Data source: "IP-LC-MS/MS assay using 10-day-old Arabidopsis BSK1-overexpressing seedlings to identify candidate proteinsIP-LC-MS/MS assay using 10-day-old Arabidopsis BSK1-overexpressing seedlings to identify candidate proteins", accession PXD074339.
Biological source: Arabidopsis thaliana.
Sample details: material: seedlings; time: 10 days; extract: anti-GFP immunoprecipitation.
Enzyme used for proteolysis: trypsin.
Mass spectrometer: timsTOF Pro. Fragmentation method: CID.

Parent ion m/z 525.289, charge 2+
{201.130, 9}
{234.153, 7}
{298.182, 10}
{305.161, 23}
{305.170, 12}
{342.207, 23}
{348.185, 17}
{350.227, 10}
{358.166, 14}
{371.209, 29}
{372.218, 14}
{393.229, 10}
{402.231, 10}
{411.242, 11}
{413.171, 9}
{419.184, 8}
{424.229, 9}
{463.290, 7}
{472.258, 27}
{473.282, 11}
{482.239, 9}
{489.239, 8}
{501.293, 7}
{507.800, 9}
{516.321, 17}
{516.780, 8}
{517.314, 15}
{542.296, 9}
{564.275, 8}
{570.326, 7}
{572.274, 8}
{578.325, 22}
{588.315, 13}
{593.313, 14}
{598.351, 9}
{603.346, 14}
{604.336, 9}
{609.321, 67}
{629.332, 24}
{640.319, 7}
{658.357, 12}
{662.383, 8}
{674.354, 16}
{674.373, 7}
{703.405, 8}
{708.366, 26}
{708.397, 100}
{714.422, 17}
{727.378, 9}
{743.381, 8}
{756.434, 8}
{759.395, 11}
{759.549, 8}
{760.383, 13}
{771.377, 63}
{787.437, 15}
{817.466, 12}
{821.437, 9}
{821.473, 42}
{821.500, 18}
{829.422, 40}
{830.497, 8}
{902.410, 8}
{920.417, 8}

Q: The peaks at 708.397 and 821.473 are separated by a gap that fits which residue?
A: Observed difference: 113.076. Matching residue: leucine or isoleucine (L/I). Residue mass: 113.084.

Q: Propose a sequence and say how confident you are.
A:
1. DLIVHTHSK [high]

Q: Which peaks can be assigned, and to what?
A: 371.209 -> y(3) | 472.258 -> y(4) | 609.321 -> y(5) | 305.161 -> y(5)^2+ | 708.397 -> y(6) | 821.473 -> y(7) | 411.242 -> y(7)^2+ | 342.207 -> b(3) | 578.325 -> b(5) | 402.231 -> y(7)-18^2+ | 516.780 -> p-17^2+